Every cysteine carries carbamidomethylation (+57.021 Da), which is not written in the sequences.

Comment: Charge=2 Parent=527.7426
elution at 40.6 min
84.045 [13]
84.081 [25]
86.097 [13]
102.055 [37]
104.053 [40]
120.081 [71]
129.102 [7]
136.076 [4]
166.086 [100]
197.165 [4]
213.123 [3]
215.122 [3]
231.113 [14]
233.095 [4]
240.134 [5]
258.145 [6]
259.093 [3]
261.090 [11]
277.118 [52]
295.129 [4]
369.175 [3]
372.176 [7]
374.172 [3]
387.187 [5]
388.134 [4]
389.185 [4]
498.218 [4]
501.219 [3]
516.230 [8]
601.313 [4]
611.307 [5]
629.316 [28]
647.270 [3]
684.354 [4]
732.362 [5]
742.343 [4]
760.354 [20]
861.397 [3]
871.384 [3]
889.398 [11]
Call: KEEELMEF
How sure: almost certain, 99%
Other possibilities: none close
PTMs: none
Molecular formula: C46H71N9O17S
Cleavages seen: 6 of 7
Taxon: Photorhabdus laumondii
Precursor neutral mass: 1053.471 Da
Order taken from the database: K1-E2
Interpreted peaks: 84.045 is imm E-H2O | 84.081 is imm K-NH3 | 86.097 is imm L/I | 102.055 is imm E | 104.053 is imm M | 120.081 is imm F | 166.086 is y1 | 233.095 is internal ME-CO | 240.134 is b2-H2O | 258.145 is b2 | 259.093 is internal EE | 261.090 is internal ME | 277.118 is y2-H2O | 295.129 is y2 | 369.175 is b3-H2O | 372.176 is internal EEL | 374.172 is internal ELM | 387.187 is b3 | 388.134 is internal EEE | 498.218 is b4-H2O | 501.219 is internal EEEL | 516.230 is b4 | 601.313 is a5 | 611.307 is b5-H2O | 629.316 is b5 | 732.362 is a6 | 742.343 is b6-H2O | 760.354 is b6 | 861.397 is a7 | 871.384 is b7-H2O | 889.398 is b7

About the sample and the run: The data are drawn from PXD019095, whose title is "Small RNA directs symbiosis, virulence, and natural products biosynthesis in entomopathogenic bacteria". Material from Photorhabdus laumondii was analysed. Enzymatic digestion was performed using trypsin. Mass spectrometer used: Q Exactive.